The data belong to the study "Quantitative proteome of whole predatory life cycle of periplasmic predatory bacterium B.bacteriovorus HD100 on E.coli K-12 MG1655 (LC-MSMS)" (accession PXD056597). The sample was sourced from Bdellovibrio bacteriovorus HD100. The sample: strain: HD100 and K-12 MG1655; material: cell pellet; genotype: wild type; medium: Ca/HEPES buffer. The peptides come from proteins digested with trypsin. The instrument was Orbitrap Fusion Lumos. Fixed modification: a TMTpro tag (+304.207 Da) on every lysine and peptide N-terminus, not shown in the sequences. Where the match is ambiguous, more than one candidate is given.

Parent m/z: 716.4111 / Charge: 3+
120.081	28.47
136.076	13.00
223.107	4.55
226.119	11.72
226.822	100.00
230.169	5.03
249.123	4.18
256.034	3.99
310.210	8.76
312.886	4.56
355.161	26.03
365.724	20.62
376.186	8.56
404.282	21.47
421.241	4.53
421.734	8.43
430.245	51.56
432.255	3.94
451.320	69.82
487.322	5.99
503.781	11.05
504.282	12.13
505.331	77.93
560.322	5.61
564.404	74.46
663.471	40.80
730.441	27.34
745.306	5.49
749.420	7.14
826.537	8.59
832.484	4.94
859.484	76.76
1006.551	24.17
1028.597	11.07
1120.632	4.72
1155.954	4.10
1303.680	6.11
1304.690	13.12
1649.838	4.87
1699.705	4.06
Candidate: VTPQEFLDSYVLK (confidence 99%)
Mods: only the fixed ones | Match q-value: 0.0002 | Source protein: Riboflavin biosynthesis protein (ribC, Q6MMW6) | Location: 101-113 | Neutral mass: 2146.211 Da
Annotated peaks:
imm F: 120.081
imm Y: 136.076
internal PQ: 226.119
internal PQE: 355.161
internal FLD: 376.186
b1: 404.282
y1: 451.320
b2-H2O: 487.322
b2: 505.331
y2: 564.404
y3: 663.471
b4: 730.441
y4: 826.537
b5: 859.484
b6: 1006.551
y6: 1028.597
b9-H2O: 1303.680